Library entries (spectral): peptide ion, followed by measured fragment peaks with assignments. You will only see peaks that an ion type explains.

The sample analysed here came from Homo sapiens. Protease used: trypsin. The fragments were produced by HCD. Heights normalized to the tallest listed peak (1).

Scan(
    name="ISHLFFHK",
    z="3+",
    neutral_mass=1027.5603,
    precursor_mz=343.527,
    data=[(74.061,0.03,"y1++"),(84.081,0.14,"imm. K-NH3"),(86.097,1.00,"imm. L/I"),(101.108,0.01,"imm. K"),(110.071,0.20,"imm. H"),(120.081,0.39,"imm. F"),(129.102,0.11,"y1-H2O+"),(130.086,0.07,"y1-NH3+"),(147.113,0.10,"y1+"),(173.128,0.03,"a2+"),(197.103,0.05,"internal SH-CO"),(201.123,0.03,"b2+"),(207.088,0.02,"internal SH-H2O"),(223.154,0.01,"internal HL-CO"),(225.098,0.24,"internal SH"),(251.151,0.02,"internal HL"),(257.139,0.01,"internal FH-CO"),(266.161,0.05,"y2-H2O+"),(284.171,0.06,"y2+"),(285.135,0.03,"internal FH"),(320.171,0.01,"b3-H2O+"),(338.182,0.09,"b3+"),(413.228,0.01,"y3-H2O+"),(414.729,0.02,"y6++"),(431.239,0.03,"y3+"),(449.238,0.01,"y7-H2O++"),(451.266,0.07,"b4+"),(458.245,0.05,"y7++"),(485.250,0.03,"internal SHLF"),(545.284,0.02,"internal HLFF"),(560.298,0.01,"y4-H2O+"),(578.308,0.04,"y4+"),(691.391,0.07,"y5+")]
)
Certainty: secure

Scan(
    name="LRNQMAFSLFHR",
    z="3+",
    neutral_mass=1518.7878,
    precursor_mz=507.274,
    data=[(110.072,0.14,"imm. H"),(120.082,0.74,"imm. F"),(158.094,0.07,"y1-NH3+"),(175.120,0.64,"y1+"),(191.119,0.06,"internal AF-CO"),(219.116,0.04,"internal AF"),(230.129,0.03,"y3++"),(243.111,0.04,"internal NQ"),(253.169,0.11,"b2-NH3+"),(256.653,0.04,"b4++"),(270.195,0.07,"b2+"),(285.136,0.15,"internal FH"),(286.671,0.04,"y4++"),(294.170,0.05,"y2-H2O+"),(295.152,0.09,"y2-NH3+"),(312.180,0.25,"y2+"),(330.186,0.09,"y5++"),(384.238,0.11,"b3+"),(399.215,0.07,"internal RNQ"),(442.224,0.06,"y3-NH3+"),(459.250,0.73,"y3+"),(484.304,0.14,"a4+"),(512.299,0.65,"b4+"),(572.335,0.43,"y4+"),(615.344,0.19,"a5+"),(626.315,0.04,"b5-NH3+"),(641.364,0.05,"y5-H2O+"),(642.348,0.08,"y5-NH3+"),(643.340,0.34,"b5+"),(659.367,1.00,"y5+"),(686.380,0.46,"a6+"),(697.349,0.05,"b6-NH3+"),(714.377,0.61,"b6+"),(806.437,0.53,"y6+"),(833.451,0.10,"a7+"),(861.450,0.09,"b7+"),(877.475,0.20,"y7+"),(920.482,0.04,"a8+"),(930.468,0.13,"b8-H2O+"),(948.484,0.09,"b8+")]
)
Certainty: secure

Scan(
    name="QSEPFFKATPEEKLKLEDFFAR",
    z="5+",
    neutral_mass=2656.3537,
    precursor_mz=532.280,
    data=[(101.071,0.07,"a1+"),(102.055,0.27,"imm. E"),(120.081,1.00,"imm. F"),(158.092,0.04,"y1-NH3+"),(175.119,0.24,"y1+"),(198.087,0.04,"b2-H2O+"),(199.071,0.07,"b2-NH3+"),(246.156,0.08,"y2+"),(327.129,0.05,"b3-H2O+"),(356.144,0.03,"internal PEE"),(393.224,0.13,"y3+"),(540.294,0.15,"y4+"),(571.254,0.04,"b5-H2O+"),(641.351,0.03,"y16+++"),(655.318,0.12,"y5+"),(698.381,0.04,"y11++"),(784.358,0.08,"y6+"),(811.432,0.08,"y13++"),(811.933,0.08,"y13++ isotope"),(897.453,0.15,"y7+"),(1025.541,0.07,"y8+"),(1138.623,0.04,"y9+")]
)
Certainty: secure

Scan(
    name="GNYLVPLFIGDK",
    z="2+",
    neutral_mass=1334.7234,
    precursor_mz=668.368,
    data=[(120.081,0.35,"imm. F"),(129.103,0.21,"y1-H2O+"),(130.087,0.08,"y1-NH3+"),(136.076,0.55,"imm. Y"),(143.118,0.07,"internal IG-CO"),(147.113,0.18,"y1+"),(155.045,0.04,"b2-NH3+"),(169.134,0.04,"internal VP-CO"),(171.113,0.06,"internal IG"),(172.072,0.27,"b2+"),(183.149,0.07,"internal PL-CO"),(185.166,0.06,"internal LV-CO"),(197.129,0.10,"internal VP"),(211.145,0.12,"internal PL"),(213.160,0.05,"internal LV"),(233.165,0.08,"internal LF-CO"),(249.160,0.07,"internal YL-CO"),(261.160,0.06,"internal LF"),(262.140,0.04,"y2+"),(277.155,0.09,"internal YL"),(307.141,0.08,"a3+"),(310.212,0.02,"internal LVP"),(318.182,0.02,"internal FIG"),(319.162,0.12,"y3+"),(335.135,0.52,"b3+"),(358.213,0.19,"internal PLF"),(420.224,0.05,"a4+"),(431.193,0.07,"b4-NH3+"),(432.246,0.13,"y4+"),(448.220,0.11,"b4+"),(471.298,0.06,"internal PLFI"),(530.259,0.02,"b5-NH3+"),(579.314,0.17,"y5+"),(643.343,0.06,"internal PLFIGD"),(692.403,0.06,"y6+"),(789.451,1.00,"y7+"),(888.521,0.33,"y8+"),(1001.605,0.11,"y9+")]
)
Certainty: secure

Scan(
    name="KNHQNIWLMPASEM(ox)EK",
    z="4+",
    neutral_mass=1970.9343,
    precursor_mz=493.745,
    data=[(110.073,0.07,"imm. H"),(129.103,0.26,"y1-H2O+"),(130.087,0.09,"y1-NH3+"),(141.103,0.35,"internal PA-CO"),(147.114,0.13,"y1+"),(159.093,0.89,"imm. W"),(169.098,0.21,"internal PA"),(217.084,0.07,"internal SE"),(243.148,0.08,"b2+"),(258.147,0.11,"y2-H2O+"),(259.076,0.07,"internal EM(ox)-H2O"),(272.178,0.36,"internal IW-CO"),(276.157,0.10,"y2+"),(277.087,0.10,"internal EM(ox)"),(300.172,0.26,"internal IW"),(303.146,0.07,"b5-NH3++"),(311.659,0.08,"b5++"),(359.195,0.34,"b6-H2O++"),(359.688,0.09,"b6-NH3++"),(363.179,0.11,"b3-NH3+"),(368.201,0.25,"b6++"),(372.185,0.18,"y7-CH4SO++"),(385.174,0.06,"internal PASE"),(395.179,0.15,"y7-H2O++"),(404.184,0.50,"y7++"),(405.181,0.10,"y3-H2O+"),(423.194,0.31,"y3+"),(452.728,0.19,"b7-NH3++"),(461.242,0.66,"b7++"),(508.268,0.06,"b4+"),(509.272,0.36,"b8-NH3++"),(517.784,1.00,"b8++"),(534.226,0.09,"y4-H2O+"),(552.233,0.10,"y4+"),(574.793,0.09,"b9-NH3++"),(575.272,0.92,"y5-CH4SO+"),(577.274,0.07,"y14+++"),(583.305,0.24,"b9++"),(605.285,0.09,"b5-NH3+"),(621.260,0.07,"y5-H2O+"),(622.313,0.14,"b5+"),(639.269,1.00,"y5+"),(646.309,0.52,"y6-CH4SO+"),(661.251,0.07,"internal PASEM(ox)E"),(692.296,0.13,"y6-H2O+"),(710.308,0.49,"y6+"),(718.370,0.17,"b6-NH3+"),(735.396,0.36,"b6+"),(743.362,0.82,"y7-CH4SO+"),(789.347,0.15,"y7-H2O+"),(807.359,0.68,"y7+"),(904.451,0.08,"b7-NH3+"),(921.478,0.18,"b7+"),(1034.558,0.10,"b8+")]
)
Certainty: secure

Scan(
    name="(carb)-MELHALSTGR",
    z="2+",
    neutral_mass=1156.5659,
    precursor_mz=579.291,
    data=[(147.059,0.14,"a1+"),(158.092,0.11,"y1-NH3+"),(175.054,0.36,"b1+"),(175.119,0.40,"y1+"),(215.114,0.04,"y2-NH3+"),(232.140,0.05,"y2+"),(304.096,0.33,"b2+"),(316.162,0.04,"y3-NH3+"),(322.187,0.07,"internal LHA"),(333.188,0.03,"y3+"),(371.204,0.56,"y7++"),(380.192,0.05,"internal ELH"),(403.195,0.04,"y4-NH3+"),(417.180,0.03,"b3+"),(420.220,0.19,"y4+"),(427.745,0.11,"y8++"),(483.264,0.04,"y9-H2O++"),(492.266,0.04,"y9++"),(526.244,0.03,"a4+"),(533.304,0.47,"y5+"),(554.239,0.08,"b4+"),(604.341,1.00,"y6+"),(625.277,0.05,"b5+"),(723.391,0.03,"y7-H2O+"),(724.375,0.04,"y7-NH3+"),(741.400,0.60,"y7+"),(854.484,0.18,"y8+"),(983.525,0.06,"y9+")]
)
Certainty: secure